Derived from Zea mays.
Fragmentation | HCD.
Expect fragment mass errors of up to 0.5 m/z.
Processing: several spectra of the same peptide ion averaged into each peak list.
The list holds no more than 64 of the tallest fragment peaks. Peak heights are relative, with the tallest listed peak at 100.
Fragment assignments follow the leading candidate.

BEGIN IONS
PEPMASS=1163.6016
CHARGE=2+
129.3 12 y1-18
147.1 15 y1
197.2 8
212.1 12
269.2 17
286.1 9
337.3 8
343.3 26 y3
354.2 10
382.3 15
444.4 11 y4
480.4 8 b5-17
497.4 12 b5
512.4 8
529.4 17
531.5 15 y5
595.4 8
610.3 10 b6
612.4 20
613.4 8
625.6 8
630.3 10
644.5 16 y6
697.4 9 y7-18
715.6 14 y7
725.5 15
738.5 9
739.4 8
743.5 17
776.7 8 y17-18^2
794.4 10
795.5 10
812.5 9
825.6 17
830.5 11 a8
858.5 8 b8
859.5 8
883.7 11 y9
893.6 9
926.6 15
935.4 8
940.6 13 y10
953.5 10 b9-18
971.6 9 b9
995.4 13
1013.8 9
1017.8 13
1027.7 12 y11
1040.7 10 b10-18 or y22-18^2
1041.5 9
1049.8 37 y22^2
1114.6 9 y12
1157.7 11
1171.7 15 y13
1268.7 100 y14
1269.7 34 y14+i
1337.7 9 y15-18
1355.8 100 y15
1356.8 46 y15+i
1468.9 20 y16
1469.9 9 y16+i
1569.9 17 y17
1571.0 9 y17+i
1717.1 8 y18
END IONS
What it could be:
- DLPNGLM(+15.99)TISPGSSGPAALSTPVK: 99%
Mods: oxidation on M7; Elemental formula: C100H168N26O35S; Theoretical neutral mass: 2325.1886 Da; Share of listed intensity explained: 65%